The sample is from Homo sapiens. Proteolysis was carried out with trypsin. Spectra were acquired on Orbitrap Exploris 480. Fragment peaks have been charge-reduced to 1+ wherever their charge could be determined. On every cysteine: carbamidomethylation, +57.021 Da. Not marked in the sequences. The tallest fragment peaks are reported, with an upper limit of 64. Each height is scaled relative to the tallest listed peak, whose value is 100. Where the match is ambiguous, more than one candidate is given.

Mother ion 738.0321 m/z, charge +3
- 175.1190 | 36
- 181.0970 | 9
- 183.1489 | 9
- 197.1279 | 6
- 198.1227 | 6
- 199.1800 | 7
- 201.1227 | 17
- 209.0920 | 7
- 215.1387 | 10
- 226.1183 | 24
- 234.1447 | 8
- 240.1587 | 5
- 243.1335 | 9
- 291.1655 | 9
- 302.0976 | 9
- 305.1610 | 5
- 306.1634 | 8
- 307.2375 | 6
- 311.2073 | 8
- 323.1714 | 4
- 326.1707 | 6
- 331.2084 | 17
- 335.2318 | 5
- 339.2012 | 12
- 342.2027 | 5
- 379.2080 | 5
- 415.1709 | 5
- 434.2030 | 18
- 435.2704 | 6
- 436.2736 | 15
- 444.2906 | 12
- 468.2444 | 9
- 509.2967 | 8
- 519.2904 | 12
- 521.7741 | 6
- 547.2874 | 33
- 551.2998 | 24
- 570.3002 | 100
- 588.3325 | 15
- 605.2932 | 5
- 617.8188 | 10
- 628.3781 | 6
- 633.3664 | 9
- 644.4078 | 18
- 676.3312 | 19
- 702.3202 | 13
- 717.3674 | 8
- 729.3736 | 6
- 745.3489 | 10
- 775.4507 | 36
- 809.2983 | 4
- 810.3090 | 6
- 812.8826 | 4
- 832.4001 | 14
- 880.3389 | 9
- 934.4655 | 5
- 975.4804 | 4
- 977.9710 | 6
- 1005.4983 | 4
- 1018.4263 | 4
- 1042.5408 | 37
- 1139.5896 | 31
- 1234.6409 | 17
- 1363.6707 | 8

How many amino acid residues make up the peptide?
Its length is 20 residues.

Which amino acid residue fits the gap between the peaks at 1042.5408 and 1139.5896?
The match is proline (P): gap 97.0488, residue mass 97.0528.

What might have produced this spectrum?
- [-17.0265]-QPPQIESFYPPLDEPSIGSK (prob. 99%)

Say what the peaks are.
{"a2": 181.0970, "int PQ-CO": 198.1227, "int SI": 201.1227, "b2": 209.0920, "int IE-CO": 215.1387, "int PQ": 226.1183, "y2": 234.1447, "int IE": 243.1335, "y3": 291.1655, "int PPQ": 323.1714, "int PLD": 326.1707, "int PQI": 339.2012, "b4": 434.2030, "int PQIE": 468.2444, "a5": 519.2904, "y10++": 521.7741, "b5": 547.2874, "y11++": 570.3002, "y6": 588.3325, "b6": 676.3312, "b7-H2O": 745.3489, "y8": 832.4001, "y10": 1042.5408, "y11": 1139.5896}

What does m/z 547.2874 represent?
The ion observed at m/z 547.2874 is b5. It represents the first 5 residues (QPPQI), charge 1+.

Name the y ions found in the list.
y2, y3, y6, y8, y10 and y11.